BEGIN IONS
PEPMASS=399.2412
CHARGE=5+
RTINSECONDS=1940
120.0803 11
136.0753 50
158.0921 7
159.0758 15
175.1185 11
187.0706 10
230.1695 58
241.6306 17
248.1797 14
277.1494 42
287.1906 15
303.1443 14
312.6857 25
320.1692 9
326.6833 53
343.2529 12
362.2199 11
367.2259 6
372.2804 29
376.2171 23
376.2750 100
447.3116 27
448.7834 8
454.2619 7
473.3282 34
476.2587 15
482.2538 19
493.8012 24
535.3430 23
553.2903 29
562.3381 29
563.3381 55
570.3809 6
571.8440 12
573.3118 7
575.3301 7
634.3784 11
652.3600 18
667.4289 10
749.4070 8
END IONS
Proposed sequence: (tmt)-DHAVVVGVYRPPPK(tmt) - 0.99
Mods: a TMT 6/10/11-plex tag on the N-terminus and a TMT 6/10/11-plex tag on K14
Formula: C87[13C]8H152N22[15N]2O22
Calculated mass: 1991.1722 Da
Bonds covered: 11 of 13
Protein match: rRNA 2'-O-methyltransferase fibrillarin (FBL, P22087)
Species: Homo sapiens
Neutral mass: 1991.170 Da
Peak annotations: 376.2750 = y1, 473.3282 = y2, 570.3809 = y3, 667.4289 = y4, 493.8012 = y6 2+, 571.8440 = y8 2+, 482.2538 = b2, 241.6306 = b2 2+, 553.2903 = b3, 277.1494 = b3 2+, 652.3600 = b4, 326.6833 = b4 2+, 376.2171 = b5 2+, 454.2619 = b7 2+, 563.3381 = y8-NH3 2+, 320.1692 = int(YR), 476.2587 = int(GVYR), 136.0753 = Y immonium, 230.1695 = intact tag

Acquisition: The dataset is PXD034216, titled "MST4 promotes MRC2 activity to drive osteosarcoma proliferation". Organism: Homo sapiens. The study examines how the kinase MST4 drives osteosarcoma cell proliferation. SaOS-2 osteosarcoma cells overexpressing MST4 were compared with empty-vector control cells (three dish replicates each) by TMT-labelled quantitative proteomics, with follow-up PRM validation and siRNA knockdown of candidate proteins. Experimental condition: strain: SaOS-2; material: osteosarcoma cells; tmt mix: MST4 overexpression and empty vector control, three replicates each. Digestion was done with trypsin. Instrument and fragmentation method: Orbitrap Fusion, HCD.